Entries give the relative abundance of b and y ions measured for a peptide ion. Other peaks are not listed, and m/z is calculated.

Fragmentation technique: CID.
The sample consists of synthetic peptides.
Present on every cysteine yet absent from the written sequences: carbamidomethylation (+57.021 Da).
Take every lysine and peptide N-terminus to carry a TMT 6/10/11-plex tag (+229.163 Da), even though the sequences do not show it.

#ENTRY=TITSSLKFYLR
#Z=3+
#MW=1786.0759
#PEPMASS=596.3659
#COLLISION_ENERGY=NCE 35
No.	m/z	Int.	Ion
1	175.119	90	y1+
2	288.203	30	y2+
3	331.218	140	b1+
4	444.302	140	b2+
5	451.266	50	y3+
6	478.300	60	y5++
7	534.842	70	y6++
8	545.350	110	b3+
9	578.358	140	y7++
10	598.335	20	y4+
11	621.874	90	y8++
12	632.382	60	b4+
13	668.916	519	b8++
14	672.398	160	y9++
15	719.414	100	b5+
16	728.940	490	y10++
17	750.447	999	b9++
18	806.989	929	b10++
19	832.498	60	b6+
20	955.593	30	y5+
21	1068.677	20	y6+
22	1155.709	10	y7+
23	1189.756	10	b7+
24	1242.741	20	y8+
25	1343.788	30	y9+
26	1456.873	30	y10+
//

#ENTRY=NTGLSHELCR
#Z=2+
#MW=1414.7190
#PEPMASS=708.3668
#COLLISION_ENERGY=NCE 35
No.	m/z	Int.	Ion
1	335.150	120	y2+
2	344.213	519	b1+
3	401.187	120	y6++
4	420.232	300	b6++
5	445.261	250	b2+
6	448.234	879	y3+
7	457.729	80	y7++
8	484.754	999	b7++
9	486.240	40	y8++
10	502.282	330	b3+
11	536.764	120	y9++
12	541.296	509	b8++
13	577.276	200	y4+
14	615.366	739	b4+
15	621.311	440	b9++
16	702.398	180	b5+
17	714.335	160	y5+
18	801.367	769	y6+
19	839.457	380	b6+
20	914.451	210	y7+
21	968.500	919	b7+
22	971.473	569	y8+
23	1072.520	899	y9+
24	1081.584	310	b8+
25	1241.615	360	b9+
//

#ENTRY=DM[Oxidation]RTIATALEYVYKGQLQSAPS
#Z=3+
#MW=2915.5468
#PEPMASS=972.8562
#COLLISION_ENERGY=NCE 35
No.	m/z	Int.	Ion
1	345.197	77	b1+
2	553.297	51	b8++
3	609.839	51	b9++
4	674.361	231	b10++
5	755.892	179	b11++
6	787.394	26	y8+
7	805.427	179	b12++
8	849.949	51	y13++
9	862.465	51	b5+
10	886.958	179	b13++
11	906.491	308	y14++
12	933.503	51	b6+
13	942.009	179	y15++
14	1034.550	51	b7+
15	1065.587	640	b14++
16	1094.098	51	b15++
17	1105.587	77	b8+
18	1144.652	128	y9+
19	1158.127	231	b16++
20	1214.669	436	b17++
21	1278.698	256	b18++
22	1286.686	77	y21++
23	1307.716	128	y10+
24	1322.214	179	b19++
25	1347.714	26	b10+
26	1357.733	999	b20++
27	1406.784	26	y11+
28	1569.847	26	y12+
//

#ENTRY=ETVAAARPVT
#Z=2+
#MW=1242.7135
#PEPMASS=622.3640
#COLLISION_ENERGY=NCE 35
No.	m/z	Int.	Ion
1	359.213	320	b1+
2	460.260	270	b2+
3	464.774	20	b7++
4	472.288	200	y4+
5	513.301	20	b8++
6	543.325	160	y5+
7	559.329	280	b3+
8	562.835	20	b9++
9	614.362	200	y6+
10	630.366	210	b4+
11	685.399	500	y7+
12	701.403	519	b5+
13	772.440	999	b6+
14	784.468	300	y8+
15	885.515	649	y9+
16	1025.594	30	b8+
//

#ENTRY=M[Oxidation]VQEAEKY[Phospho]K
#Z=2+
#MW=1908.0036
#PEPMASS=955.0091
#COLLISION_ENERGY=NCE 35
No.	m/z	Int.	Ion
1	376.276	629	y1+
2	377.206	250	b1+
3	476.274	220	b2+
4	588.825	50	y5++
5	604.333	360	b3+
6	619.305	330	y2+
7	653.346	80	y6++
8	733.375	549	b4+
9	766.910	999	y8++
10	804.412	450	b5+
11	933.455	370	b6+
12	976.563	659	y3+
13	1176.643	629	y5+
14	1290.713	240	b7+
15	1305.686	150	y6+
16	1532.813	180	y8+
17	1533.742	160	b8+
//